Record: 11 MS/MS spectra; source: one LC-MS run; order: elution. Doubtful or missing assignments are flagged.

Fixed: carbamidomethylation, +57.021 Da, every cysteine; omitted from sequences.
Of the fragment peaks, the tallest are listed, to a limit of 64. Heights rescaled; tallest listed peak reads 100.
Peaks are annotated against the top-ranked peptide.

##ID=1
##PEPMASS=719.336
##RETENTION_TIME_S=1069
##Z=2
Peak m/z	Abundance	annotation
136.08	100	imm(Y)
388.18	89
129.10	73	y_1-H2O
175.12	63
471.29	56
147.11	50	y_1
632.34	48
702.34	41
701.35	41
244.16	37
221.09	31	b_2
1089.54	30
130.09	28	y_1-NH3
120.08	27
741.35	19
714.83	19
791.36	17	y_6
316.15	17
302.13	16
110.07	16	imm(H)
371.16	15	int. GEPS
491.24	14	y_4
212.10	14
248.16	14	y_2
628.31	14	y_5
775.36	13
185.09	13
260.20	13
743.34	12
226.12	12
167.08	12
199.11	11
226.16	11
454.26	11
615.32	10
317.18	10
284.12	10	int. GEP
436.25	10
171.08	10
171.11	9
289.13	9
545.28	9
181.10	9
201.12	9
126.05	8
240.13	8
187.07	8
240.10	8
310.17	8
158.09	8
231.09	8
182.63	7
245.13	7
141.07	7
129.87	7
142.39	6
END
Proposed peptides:
1) YGEPSLYHNETK, probability 90%
Elemental formula: C64H92N16O22

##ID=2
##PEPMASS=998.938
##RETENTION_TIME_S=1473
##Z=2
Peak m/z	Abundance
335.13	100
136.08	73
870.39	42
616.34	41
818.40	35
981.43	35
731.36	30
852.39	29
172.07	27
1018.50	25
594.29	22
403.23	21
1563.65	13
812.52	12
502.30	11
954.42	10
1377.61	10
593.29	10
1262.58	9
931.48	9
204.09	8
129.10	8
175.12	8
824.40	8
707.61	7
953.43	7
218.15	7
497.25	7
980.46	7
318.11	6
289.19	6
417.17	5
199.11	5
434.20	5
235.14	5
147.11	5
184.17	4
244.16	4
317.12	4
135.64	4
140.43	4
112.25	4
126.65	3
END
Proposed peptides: none found

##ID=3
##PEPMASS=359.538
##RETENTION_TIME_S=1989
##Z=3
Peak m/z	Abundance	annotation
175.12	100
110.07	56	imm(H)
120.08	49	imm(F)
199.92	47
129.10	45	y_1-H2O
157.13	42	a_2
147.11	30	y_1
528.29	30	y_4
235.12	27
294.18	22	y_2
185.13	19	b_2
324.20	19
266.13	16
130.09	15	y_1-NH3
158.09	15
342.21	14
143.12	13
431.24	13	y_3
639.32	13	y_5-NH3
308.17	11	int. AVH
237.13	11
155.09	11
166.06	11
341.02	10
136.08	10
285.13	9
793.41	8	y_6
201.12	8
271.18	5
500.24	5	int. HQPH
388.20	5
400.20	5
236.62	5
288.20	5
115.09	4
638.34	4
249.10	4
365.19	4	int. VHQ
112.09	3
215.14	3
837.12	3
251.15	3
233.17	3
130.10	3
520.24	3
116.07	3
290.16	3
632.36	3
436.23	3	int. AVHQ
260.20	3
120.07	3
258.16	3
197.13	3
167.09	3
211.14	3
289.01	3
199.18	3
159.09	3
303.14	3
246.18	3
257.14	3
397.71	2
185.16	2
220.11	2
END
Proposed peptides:
1) LAVHQPHFK, probability 95%
Elemental formula: C51H77N15O11

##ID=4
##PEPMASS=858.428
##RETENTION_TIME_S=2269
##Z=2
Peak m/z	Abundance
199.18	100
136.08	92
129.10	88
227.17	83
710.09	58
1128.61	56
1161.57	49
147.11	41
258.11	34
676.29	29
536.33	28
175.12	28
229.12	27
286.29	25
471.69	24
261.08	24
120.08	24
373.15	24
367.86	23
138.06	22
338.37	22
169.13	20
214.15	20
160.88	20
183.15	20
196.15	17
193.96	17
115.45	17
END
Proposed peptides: unidentified

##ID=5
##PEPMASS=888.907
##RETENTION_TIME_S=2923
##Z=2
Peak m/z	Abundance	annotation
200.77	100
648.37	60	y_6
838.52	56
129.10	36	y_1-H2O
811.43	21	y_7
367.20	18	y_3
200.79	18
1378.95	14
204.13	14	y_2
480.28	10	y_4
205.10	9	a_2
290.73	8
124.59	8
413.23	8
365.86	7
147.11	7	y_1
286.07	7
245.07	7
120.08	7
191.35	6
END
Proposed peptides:
1) TMQSCMVQYPALYGK, probability 90%
Elemental formula: C77H121N19O23S3

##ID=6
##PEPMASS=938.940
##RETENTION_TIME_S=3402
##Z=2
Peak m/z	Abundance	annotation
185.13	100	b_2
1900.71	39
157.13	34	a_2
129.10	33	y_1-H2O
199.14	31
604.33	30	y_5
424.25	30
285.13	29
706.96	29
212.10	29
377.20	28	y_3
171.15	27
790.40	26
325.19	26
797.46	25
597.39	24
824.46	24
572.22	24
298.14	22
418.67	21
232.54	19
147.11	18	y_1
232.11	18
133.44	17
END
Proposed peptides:
1) ALVTDDEDIDWVQTEK, probability 80%

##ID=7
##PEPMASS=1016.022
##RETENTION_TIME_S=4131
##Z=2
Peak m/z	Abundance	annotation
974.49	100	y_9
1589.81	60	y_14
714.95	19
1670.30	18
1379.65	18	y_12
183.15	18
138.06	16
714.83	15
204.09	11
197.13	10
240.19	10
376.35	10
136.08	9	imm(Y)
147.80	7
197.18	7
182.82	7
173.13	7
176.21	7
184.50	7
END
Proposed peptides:
1) SGSPIPIEYLPAENTLSSR, probability 60%

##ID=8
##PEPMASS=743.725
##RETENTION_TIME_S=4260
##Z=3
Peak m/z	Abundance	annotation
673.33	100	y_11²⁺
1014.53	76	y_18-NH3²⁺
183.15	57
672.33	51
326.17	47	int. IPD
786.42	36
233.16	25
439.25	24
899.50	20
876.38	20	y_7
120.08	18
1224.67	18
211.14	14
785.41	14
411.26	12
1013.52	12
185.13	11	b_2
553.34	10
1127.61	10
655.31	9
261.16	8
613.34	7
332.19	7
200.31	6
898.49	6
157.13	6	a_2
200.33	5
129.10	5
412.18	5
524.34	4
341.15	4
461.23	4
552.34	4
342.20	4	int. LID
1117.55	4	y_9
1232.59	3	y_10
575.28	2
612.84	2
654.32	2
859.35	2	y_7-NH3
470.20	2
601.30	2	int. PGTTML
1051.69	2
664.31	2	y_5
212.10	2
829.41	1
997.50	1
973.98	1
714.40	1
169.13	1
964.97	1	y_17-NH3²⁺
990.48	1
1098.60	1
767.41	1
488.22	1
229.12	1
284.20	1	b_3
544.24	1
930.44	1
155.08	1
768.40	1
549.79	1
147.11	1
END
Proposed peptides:
1) IAVPGTTMLIDKIPDRYPDN, probability 90%
Elemental formula: C99H161N25O31S
Probable second peptide in the scan: FIPIDILPNEAGGK [z=2] - y_1 147.11, b_2 261.16, y_4 332.19, y_5 461.23, y_6 575.28, y_7 672.33, y_8 785.41, y_9 898.49, y_10 1013.52

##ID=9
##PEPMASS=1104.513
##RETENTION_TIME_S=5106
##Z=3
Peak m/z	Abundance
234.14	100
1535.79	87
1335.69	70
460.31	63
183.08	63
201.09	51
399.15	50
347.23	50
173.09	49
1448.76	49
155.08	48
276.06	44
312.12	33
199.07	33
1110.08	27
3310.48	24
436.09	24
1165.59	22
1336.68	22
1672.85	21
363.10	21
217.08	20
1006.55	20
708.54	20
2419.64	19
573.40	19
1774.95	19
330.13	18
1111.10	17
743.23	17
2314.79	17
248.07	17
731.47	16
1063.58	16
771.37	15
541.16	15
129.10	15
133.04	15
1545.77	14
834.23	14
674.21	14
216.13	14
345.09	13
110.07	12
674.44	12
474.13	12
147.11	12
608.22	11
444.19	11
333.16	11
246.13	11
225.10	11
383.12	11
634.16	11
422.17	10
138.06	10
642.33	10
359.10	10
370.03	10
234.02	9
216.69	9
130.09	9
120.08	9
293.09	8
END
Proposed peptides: unassigned

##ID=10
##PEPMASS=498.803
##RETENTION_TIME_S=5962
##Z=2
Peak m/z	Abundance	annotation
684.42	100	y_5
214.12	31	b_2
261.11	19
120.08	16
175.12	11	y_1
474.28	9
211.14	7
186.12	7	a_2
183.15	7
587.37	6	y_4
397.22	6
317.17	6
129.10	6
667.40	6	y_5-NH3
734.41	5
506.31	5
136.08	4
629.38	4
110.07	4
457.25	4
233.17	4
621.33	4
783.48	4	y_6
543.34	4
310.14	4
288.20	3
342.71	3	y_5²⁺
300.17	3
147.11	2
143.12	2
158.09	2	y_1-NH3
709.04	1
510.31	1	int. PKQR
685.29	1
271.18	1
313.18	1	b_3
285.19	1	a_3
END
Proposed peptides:
1) VNVPKQRR, probability 35%

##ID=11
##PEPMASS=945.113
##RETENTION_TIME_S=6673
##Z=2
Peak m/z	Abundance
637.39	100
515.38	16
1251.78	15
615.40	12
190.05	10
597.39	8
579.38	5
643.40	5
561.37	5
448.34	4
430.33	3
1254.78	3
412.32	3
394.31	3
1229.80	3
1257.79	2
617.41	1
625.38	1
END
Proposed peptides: not identified

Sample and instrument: Sample source (organism): Apis mellifera. Enzymatic digestion was performed using trypsin. The instrument in this experiment was Q Exactive.